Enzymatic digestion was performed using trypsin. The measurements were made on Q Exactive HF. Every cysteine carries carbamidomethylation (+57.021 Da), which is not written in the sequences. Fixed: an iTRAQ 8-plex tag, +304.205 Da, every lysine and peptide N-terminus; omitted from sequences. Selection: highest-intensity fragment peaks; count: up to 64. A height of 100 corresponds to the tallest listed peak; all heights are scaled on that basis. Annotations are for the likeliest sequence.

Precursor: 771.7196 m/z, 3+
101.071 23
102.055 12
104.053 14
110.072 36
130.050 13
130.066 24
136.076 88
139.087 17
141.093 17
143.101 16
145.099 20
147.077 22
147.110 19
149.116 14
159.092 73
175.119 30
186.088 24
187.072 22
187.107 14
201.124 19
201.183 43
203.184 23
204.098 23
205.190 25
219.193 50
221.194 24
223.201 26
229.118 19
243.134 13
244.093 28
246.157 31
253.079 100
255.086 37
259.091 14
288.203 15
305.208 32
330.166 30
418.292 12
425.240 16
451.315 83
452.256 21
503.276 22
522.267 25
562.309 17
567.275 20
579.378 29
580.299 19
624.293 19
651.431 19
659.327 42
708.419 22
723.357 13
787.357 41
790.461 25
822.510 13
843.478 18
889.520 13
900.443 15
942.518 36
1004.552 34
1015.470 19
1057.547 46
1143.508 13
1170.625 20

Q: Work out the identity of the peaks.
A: {"175.119": "y1", "246.157": "y2", "522.267": "y4", "659.327": "y5", "330.166": "y5^2", "942.518": "y8", "1057.547": "y9", "1170.625": "y10", "567.275": "b2", "624.293": "b3", "787.357": "b4", "900.443": "b5", "1015.470": "b6", "503.276": "b2-CH4SO", "723.357": "b4-CH4SO", "101.071": "imm. Q", "102.055": "imm. E", "104.053": "imm. M", "110.072": "imm. H", "136.076": "imm. Y"}

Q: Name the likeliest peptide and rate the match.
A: M[Oxidation]N[Deamidated]GYIDQIDGILHFEAR (0.99)

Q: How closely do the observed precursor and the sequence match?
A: The mass error is -1.9 ppm, as the calculated m/z is 771.7211.